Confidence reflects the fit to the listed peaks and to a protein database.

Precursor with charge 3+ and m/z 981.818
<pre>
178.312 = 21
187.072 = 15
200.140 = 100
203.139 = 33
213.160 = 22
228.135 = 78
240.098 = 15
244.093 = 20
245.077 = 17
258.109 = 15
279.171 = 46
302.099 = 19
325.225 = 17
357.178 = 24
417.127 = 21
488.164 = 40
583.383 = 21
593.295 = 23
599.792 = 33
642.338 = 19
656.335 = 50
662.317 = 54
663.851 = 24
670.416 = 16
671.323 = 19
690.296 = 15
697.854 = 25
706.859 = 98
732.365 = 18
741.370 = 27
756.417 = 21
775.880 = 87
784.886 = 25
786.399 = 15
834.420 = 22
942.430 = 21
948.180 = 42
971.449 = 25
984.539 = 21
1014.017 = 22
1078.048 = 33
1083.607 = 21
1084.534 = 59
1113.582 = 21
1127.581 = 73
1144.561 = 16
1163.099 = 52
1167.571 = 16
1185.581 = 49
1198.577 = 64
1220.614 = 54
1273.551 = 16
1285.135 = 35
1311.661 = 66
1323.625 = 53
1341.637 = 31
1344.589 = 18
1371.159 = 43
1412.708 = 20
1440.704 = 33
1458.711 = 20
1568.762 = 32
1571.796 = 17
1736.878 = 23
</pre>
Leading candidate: VLEKISGQEVNEAACDIARQVADEGDAL (99%)
Theoretical neutral mass: 2942.4291 Da; Share of listed intensity explained: 30%; Cleavages seen: 15 of 27; Source protein: Betaine--homocysteine S-methyltransferase 1 (BHMT, Q93088); Organism: Homo sapiens; Observed mass: 2942.432 Da
Assigned peaks: 203.139: y2 | 690.296: y7 | 1144.561: y11 | 213.160: b2 | 583.383: b5 | 670.416: b6 | 984.539: b9 | 1083.607: b10 | 663.851: b12^2 | 786.399: b15^2 | 1014.017: b19^2 | 1078.048: b20^2 | 1127.581: b21^2 | 1163.099: b22^2 | 1220.614: b23^2 | 1285.135: b24^2 | 1371.159: b26^2 | 357.178: y4-H2O | 971.449: y19-H2O^2 | 244.093: int(GDA) | 302.099: int(DEG) | 417.127: int(DEGD)

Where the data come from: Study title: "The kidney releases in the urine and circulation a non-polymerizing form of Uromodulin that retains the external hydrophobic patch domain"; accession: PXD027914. The sample derives from Homo sapiens. Recorded for this sample: method: Orbitrap Fusion Lumos, chymotrypsin digest, EThcD. Proteolysis: chymotrypsin. Ion dissociation was performed by HCD.